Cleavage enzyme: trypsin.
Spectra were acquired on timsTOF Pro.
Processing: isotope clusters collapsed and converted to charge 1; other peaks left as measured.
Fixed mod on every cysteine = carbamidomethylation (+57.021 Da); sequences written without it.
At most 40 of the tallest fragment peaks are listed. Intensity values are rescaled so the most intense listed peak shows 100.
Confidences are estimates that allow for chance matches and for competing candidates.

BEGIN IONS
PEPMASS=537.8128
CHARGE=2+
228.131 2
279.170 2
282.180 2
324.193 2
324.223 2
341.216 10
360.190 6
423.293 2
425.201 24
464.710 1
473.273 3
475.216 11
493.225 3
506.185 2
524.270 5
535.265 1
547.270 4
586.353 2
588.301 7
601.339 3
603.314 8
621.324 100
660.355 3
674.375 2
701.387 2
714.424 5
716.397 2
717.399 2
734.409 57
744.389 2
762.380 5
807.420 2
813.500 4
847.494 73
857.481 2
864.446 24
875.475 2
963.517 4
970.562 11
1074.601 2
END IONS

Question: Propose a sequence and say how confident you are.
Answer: NIILPVYDK
ID confidence: 0.99
Could also be: none

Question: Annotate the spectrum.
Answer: 621.324 = y5, 847.494 = y7, 734.409 = y6, 425.201 = y3, 475.216 = internal PVYD, 341.216 = b3, 603.314 = y5-H2O, 360.190 = internal PVY, 524.270 = y4, 813.500 = b7, 473.273 = internal LPVY, 228.131 = b2, 716.397 = y6-H2O, 423.293 = internal ILPV, 324.193 = b3-NH3

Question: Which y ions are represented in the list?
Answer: y3, y4, y5, y6 and y7.

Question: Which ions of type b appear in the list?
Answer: b2, b3 and b7.

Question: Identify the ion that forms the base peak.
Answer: m/z 621.324 is labelled y5, which refers to the last 5 residues (PVYDK), charge 1+.